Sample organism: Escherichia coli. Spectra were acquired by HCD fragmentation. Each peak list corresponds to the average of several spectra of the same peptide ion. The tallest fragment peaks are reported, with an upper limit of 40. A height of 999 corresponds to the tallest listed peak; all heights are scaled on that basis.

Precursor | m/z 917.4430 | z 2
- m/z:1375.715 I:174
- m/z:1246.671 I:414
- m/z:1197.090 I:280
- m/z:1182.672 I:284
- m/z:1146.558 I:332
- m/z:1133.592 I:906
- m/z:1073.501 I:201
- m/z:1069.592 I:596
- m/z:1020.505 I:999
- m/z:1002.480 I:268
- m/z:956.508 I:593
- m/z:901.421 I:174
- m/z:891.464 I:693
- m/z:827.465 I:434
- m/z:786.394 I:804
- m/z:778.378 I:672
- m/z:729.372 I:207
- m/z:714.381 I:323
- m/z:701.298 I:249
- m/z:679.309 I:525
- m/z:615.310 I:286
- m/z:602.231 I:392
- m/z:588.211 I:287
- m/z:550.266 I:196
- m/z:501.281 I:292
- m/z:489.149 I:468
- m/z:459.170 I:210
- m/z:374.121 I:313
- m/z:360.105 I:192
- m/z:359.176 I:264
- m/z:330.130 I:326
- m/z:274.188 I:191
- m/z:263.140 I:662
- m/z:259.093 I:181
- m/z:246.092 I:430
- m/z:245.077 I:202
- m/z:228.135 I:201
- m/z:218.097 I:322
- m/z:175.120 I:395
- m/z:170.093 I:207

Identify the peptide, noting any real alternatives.
VDDEELLELVEM[Oxidation]EVR
Confidence: 99%

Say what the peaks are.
[(1020.51, "y(8)"), (1133.59, "y(9)"), (891.46, "y(7)"), (778.38, "y(6)"), (1069.59, "y(9)-CH4SO"), (956.51, "y(8)-CH4SO"), (679.31, "y(5)"), (489.15, "int DDEE"), (827.47, "y(7)-CH4SO"), (1246.67, "y(10)"), (175.12, "y(1)"), (330.13, "b(3)"), (714.38, "y(6)-CH4SO"), (374.12, "int DEE"), (588.21, "b(5)"), (615.31, "y(5)-CH4SO"), (1182.67, "y(10)-CH4SO"), (701.30, "b(6)"), (459.17, "b(4)"), (245.08, "int DE"), (550.27, "y(4)"), (360.11, "int DDE"), (274.19, "y(2)"), (259.09, "int EE"), (1375.72, "y(11)")]

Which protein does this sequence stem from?
Elongation factor Tu 2 (tufB, P0CE48), residues 141 to 155 (not unique: other genes encoding it, 1).

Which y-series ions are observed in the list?
y1, y2, y4, y5, y6, y7, y8, y9, y10 and y11.

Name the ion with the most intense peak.
Peak at m/z 1020.505, assigned y(8): the last 8 residues (ELVEMEVR), charge 1+.